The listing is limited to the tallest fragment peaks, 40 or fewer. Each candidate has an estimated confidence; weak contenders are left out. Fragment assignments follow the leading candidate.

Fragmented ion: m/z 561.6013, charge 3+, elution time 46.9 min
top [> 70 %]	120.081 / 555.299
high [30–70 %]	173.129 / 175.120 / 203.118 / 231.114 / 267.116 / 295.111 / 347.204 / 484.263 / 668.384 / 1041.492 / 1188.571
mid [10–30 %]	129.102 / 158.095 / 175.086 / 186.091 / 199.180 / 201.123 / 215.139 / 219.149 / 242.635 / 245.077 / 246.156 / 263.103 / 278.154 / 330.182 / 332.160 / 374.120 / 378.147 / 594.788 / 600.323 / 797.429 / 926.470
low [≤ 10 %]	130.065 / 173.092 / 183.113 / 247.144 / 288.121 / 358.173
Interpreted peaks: 120.081 imm F, 158.095 y1-17, 173.092 internal TA, 173.129 internal TV-28, 175.120 y1, 183.113 internal TV-18, 201.123 internal TV, 219.149 internal VF-28, 231.114 b2-64, 242.635 y4^2+, 245.077 internal DE, 246.156 y2, 247.144 internal VF, 263.103 internal FD, 267.116 a2, 278.154 y5^2+, 295.111 b2, 332.160 b3-64, 347.204 y3, 374.120 internal DEE, 378.147 b3-18, 484.263 y4, 555.299 y5, 594.788 y10^2+, 668.384 y6, 797.429 y7, 926.470 y8, 1041.492 y9, 1188.571 y10
Assignment: M[+15.9949]FTVFDEELAHTAR, high
Cleavages seen: 11 of 13 | Measured neutral mass: 1681.782 Da

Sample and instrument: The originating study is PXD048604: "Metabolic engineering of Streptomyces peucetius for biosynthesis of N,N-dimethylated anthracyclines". The sample was obtained from Streptomyces peucetius subsp. caesius. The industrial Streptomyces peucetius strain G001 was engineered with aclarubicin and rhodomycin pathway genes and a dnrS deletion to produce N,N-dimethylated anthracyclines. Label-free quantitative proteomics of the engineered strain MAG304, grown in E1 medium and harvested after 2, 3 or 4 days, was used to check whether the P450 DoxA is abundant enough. Digestion: trypsin. Mass spectrometer: Q Exactive HF. Fragmentation method: HCD.